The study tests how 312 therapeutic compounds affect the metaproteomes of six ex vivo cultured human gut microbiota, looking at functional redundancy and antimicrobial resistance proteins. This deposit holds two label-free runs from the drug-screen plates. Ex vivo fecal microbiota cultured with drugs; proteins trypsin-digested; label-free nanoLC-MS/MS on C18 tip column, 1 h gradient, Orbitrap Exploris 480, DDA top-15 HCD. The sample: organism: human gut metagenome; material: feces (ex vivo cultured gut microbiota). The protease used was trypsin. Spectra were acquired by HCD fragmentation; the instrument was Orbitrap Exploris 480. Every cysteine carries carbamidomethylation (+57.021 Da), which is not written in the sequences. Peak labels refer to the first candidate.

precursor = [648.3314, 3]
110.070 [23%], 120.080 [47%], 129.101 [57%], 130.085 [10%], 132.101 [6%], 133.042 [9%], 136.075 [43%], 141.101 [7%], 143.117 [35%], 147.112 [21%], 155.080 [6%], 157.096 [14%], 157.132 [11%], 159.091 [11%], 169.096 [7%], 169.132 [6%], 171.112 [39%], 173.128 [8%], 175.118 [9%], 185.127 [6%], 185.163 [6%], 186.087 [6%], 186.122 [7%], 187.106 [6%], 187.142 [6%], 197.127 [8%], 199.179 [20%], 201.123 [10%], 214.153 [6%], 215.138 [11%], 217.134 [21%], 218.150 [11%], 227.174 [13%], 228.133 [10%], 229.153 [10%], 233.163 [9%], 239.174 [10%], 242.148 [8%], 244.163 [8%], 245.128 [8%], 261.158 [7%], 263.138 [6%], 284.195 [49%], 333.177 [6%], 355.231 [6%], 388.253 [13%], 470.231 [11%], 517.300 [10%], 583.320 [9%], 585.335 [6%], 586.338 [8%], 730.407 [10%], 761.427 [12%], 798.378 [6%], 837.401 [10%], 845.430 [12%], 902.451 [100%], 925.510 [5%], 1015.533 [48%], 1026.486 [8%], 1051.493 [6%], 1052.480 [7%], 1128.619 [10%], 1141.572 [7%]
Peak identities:
147.112,y(1)
333.177,y(3)
470.231,y(4)
583.320,y(5)
925.510,y(9)
1141.572,y(11)
837.401,y(15)++
157.096,b(2)
130.085,y(1)-NH3
129.101,a(2)
110.070,imm H
120.080,imm F
133.042,imm C(cam)
Shortlist:
1. GVLPFCQDTGTAIIHGEK (probable)
Mods: only the fixed ones | Error: +5.4 ppm | Matched intensity: 24% | Bond coverage: 8 of 17